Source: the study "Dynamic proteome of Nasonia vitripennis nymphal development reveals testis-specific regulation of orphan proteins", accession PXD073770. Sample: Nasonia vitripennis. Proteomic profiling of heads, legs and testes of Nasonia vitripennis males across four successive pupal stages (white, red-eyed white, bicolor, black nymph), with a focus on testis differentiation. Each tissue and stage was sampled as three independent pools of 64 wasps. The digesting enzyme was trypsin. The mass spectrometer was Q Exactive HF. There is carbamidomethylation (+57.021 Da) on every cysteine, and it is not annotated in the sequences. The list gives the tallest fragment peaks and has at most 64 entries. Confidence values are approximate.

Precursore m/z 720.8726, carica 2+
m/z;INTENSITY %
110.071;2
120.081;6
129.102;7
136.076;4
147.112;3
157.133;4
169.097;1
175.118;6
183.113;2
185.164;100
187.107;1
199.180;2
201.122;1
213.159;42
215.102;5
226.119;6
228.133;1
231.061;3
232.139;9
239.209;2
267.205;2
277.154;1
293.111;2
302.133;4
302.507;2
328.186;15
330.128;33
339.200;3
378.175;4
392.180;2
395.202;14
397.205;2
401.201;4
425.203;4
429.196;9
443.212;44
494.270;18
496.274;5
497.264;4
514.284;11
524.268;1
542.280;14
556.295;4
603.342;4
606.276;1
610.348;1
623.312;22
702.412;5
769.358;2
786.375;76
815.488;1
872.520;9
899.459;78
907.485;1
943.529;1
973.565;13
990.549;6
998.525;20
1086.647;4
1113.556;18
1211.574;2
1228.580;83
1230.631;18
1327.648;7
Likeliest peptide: LVDDVIYEVYGR (high)
PTMs: none | Molecular formula: C66H101N15O21 | Matched intensity: 83% | Protein: Translationally-controlled tumor protein homolog (100118434, A0A7M7H9E7) | Taxon: Nasonia vitripennis | Order not fixed by the main ion series: none
Peak assignments: 136.076 = imm Y, 175.118 = y1, 185.164 = a2, 187.107 = internal VD-28, 213.159 = b2, 215.102 = internal VD, 231.061 = internal DD, 232.139 = y2, 277.154 = internal IY, 293.111 = internal YE, 328.186 = b3, 330.128 = internal VDD, 378.175 = y3-17, 392.180 = internal YEV, 395.202 = y3, 425.203 = b4-18, 429.196 = internal VDDV, 443.212 = b4, 494.270 = y4, 514.284 = a5, 524.268 = b5-18, 542.280 = b5, 606.276 = y10-17^2, 623.312 = y5, 786.375 = y6, 899.459 = y7, 998.525 = y8, 1113.556 = y9, 1228.580 = y10, 1327.648 = y11